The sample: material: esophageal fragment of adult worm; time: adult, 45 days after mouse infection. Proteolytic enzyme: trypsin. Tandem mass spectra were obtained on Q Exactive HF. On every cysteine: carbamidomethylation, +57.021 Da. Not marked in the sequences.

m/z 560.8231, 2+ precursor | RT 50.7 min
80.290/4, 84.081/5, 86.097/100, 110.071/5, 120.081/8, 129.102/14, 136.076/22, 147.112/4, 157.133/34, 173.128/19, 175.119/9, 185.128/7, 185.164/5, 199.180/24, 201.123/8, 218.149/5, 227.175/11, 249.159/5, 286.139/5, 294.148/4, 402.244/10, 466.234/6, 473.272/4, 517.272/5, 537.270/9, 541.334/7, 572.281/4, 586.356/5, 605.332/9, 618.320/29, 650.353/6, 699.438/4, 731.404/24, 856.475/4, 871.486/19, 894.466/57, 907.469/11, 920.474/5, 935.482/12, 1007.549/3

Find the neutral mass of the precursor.
It is 1119.632 Da, since (m/z − 1.00728) × 2 gives that value.

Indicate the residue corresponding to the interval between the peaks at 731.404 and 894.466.
Observed 163.062, residue mass 163.063, matched to tyrosine (Y).

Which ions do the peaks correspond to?
175.12 -> y1 | 402.24 -> y3 | 517.27 -> y4 | 618.32 -> y5 | 731.40 -> y6 | 894.47 -> y7 | 1007.55 -> y8 | 227.18 -> b2 | 586.36 -> b5-H2O | 199.18 -> a2 | 86.10 -> Imm-L/I | 136.08 -> Imm-Y

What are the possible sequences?
LLYLTDQVR, 99%
Probably co-isolated: AIGDLIATAM[+15.9949]K/2 at m/z 560.31, with 147.11 -> y1 | 185.13 -> b2 | 294.15 -> y2 | 466.23 -> y4 | 537.27 -> y5 | 650.35 -> y6 | 935.48 -> y9